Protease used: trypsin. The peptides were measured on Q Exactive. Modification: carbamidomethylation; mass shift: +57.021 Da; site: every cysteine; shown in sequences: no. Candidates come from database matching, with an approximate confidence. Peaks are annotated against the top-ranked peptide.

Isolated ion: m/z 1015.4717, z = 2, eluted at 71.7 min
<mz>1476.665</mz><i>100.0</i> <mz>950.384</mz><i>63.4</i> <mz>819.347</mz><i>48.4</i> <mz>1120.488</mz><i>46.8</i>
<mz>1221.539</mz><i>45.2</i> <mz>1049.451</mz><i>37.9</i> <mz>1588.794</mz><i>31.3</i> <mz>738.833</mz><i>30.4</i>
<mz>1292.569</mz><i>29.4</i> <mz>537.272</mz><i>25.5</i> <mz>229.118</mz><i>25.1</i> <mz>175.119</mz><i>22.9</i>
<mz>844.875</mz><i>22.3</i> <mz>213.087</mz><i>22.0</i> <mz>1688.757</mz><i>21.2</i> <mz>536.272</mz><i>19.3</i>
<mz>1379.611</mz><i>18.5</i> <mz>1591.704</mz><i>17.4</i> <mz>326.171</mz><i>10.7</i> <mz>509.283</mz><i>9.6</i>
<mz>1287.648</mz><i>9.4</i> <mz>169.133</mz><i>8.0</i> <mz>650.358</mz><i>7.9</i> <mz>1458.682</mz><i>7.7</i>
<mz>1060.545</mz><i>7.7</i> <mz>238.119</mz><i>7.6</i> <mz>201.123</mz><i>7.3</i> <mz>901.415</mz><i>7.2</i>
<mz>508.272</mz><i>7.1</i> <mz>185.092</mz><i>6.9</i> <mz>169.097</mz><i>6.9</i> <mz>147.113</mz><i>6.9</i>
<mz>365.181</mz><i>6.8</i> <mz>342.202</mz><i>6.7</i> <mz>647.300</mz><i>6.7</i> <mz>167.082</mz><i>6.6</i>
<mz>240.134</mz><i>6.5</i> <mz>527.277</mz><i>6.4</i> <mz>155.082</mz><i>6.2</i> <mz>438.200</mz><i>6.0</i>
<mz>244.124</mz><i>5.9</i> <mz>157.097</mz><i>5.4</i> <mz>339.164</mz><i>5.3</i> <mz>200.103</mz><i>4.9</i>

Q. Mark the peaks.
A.
  175.119 y1
  647.300 y5
  819.347 y7
  950.384 y8
  1049.451 y9
  1120.488 y10
  1221.539 y11
  1292.569 y12
  1379.611 y13
  1476.665 y14
  738.833 y14++
  1591.704 y15
  1688.757 y16
  844.875 y16++
  901.415 y17++
  229.118 b2
  342.202 b3
  536.272 b5-H2O
  201.123 a2
  157.097 int. PS-CO
  167.082 int. PS-H2O
  185.092 int. PS
  213.087 int. PD
  326.171 int. DLP

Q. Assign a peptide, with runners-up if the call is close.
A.
* LDLPDPSATAVMGDDEVER, 99%

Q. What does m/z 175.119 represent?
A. m/z 175.119 corresponds to y1, i.e. the last residue (R), charge 1+.

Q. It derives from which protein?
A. Uncharacterized protein (PANT1444_LOCUS13363, A0A7S0HQT4), residues 267 to 285.

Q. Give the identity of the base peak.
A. m/z 1476.665 is labelled y14, which refers to the last 14 residues (PSATAVMGDDEVER), charge 1+.

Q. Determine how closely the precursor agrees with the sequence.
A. Computed m/z 1015.4728, giving -1.1 ppm error.